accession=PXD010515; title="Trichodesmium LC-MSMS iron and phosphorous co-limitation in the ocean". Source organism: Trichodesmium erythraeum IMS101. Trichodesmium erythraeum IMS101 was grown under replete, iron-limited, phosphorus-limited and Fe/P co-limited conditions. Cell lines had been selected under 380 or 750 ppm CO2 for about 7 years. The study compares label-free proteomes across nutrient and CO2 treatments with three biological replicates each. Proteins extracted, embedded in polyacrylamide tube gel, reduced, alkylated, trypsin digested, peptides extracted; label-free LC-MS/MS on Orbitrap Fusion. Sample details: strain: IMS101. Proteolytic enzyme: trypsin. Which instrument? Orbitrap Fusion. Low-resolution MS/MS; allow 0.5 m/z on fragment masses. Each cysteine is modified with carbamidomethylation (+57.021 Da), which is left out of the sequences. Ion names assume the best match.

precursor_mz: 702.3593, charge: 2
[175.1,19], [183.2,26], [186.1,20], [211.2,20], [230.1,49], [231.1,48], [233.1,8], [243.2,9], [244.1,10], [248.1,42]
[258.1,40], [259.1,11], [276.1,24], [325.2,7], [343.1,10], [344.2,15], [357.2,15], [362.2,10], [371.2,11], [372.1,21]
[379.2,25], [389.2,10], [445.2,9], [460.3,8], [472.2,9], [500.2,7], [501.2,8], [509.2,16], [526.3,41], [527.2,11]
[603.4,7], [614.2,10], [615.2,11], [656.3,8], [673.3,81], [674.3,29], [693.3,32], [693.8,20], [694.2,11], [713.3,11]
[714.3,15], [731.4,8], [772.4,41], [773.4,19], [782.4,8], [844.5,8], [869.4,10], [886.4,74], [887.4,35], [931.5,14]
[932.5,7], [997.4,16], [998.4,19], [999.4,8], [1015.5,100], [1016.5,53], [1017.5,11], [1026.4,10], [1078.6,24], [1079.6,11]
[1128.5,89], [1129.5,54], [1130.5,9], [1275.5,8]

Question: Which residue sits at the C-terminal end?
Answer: Arginine, symbol R.

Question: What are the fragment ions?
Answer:
y(1)+: 175.1
a(2)+: 248.1
b(2)-H2O+: 258.1
b(2)+: 276.1
y(3)-NH3+: 362.2
b(3)-H2O+: 371.2
b(3)-NH3+: 372.1
y(3)+: 379.2
b(3)+: 389.2
b(4)-H2O+: 500.2
b(4)-NH3+: 501.2
y(4)-NH3+: 509.2
y(4)+: 526.3
y(4)+ M+1: 527.2
b(5)-H2O+: 614.2
b(5)-NH3+: 615.2
y(5)-NH3+: 656.3
y(5)+: 673.3
y(5)+ M+1: 674.3
parent-H2O++: 693.3
b(6)-H2O+: 713.3
b(6)-NH3+: 714.3
b(6)+: 731.4
y(6)+: 772.4
y(6)+ M+1: 773.4
y(7)-NH3+: 869.4
y(7)+: 886.4
y(7)+ M+1: 887.4
y(8)-NH3+: 998.4
y(8)-NH3+ M+1: 999.4
y(8)+: 1015.5
y(8)+ M+1: 1016.5
y(9)+: 1128.5
y(9)+ M+1: 1129.5
y(10)+: 1275.5

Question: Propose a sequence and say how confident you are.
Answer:
1. QFIENVFFGFR, confident

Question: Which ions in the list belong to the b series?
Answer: b2, b3 and b6.

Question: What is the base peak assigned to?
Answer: m/z 1015.5, ion y(8)+, the last 8 residues (ENVFFGFR), charge 1+.